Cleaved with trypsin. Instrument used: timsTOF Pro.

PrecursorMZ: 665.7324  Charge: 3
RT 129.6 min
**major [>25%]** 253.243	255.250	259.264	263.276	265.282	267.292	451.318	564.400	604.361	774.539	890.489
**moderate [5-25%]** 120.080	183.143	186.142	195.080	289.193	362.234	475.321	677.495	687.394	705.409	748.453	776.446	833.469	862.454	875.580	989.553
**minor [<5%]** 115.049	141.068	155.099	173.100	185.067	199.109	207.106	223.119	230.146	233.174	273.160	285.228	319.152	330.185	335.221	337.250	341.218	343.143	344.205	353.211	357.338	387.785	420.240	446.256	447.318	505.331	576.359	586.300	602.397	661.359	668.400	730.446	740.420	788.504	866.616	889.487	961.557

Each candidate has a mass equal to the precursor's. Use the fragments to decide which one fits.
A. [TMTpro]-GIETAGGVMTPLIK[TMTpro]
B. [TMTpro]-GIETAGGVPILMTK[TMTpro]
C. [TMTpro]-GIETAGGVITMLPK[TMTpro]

Candidate A. Compare the matched b and y ions: 13 for A, 9 for B and 9 for C.

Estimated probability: 0.99
Fragment matches: y1 at 451.318, y2 at 564.400, y3 at 677.495, y4 at 774.539, y5 at 875.580, b1 at 362.234, b2 at 475.321, b3 at 604.361, b4 at 705.409, b5 at 776.446, b6 at 833.469, b7 at 890.489, b8 at 989.553, b4-H2O at 687.394, a2 at 447.318, a3 at 576.359, a5 at 748.453, a8 at 961.557